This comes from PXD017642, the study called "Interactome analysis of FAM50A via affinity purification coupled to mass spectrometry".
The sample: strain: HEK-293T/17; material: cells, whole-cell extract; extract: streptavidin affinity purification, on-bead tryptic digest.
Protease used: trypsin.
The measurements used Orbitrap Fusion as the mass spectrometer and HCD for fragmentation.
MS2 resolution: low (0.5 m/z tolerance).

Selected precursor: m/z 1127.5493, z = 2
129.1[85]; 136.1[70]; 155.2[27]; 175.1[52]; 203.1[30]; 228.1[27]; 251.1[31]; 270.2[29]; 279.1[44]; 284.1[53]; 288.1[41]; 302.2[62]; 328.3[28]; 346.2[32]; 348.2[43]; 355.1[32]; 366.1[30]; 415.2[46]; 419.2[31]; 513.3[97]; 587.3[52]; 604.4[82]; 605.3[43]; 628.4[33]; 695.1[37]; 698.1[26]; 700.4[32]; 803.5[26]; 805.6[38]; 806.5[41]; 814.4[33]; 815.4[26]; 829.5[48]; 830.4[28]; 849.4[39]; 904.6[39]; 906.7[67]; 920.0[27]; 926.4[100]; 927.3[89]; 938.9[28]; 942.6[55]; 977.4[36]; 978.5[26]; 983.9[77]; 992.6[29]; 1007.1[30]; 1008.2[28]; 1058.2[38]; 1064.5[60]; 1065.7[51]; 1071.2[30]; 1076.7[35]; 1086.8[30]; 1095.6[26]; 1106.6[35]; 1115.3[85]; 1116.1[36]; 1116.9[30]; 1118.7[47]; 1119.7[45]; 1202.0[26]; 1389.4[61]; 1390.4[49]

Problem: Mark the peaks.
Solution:
* 175.1 = y1
* 513.3 = y5
* 628.4 = y6
* 814.4 = y7
* 977.4 = y8
* 1064.5 = y9
* 1007.1 = y17++
* 1071.2 = y18++
* 587.3 = b5
* 700.4 = b6
* 829.5 = b7
* 942.6 = b8
* 1118.7 = p-H2O++
* 136.1 = Y immonium
* 830.4 = b7 13C
* 978.5 = y8 13C

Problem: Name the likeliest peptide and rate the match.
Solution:
- IKSEEIEITFSYWDGSGHR: strong

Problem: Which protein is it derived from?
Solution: Protein FAM50A (FAM50A, Q14320), residues 194 to 212.

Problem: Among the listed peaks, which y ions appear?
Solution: y1, y5, y6, y7, y8, y9, y17 and y18.

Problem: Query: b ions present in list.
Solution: b5, b6, b7 and b8.

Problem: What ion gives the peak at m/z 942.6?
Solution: m/z 942.6 corresponds to b8, i.e. the first 8 residues (IKSEEIEI), charge 1+.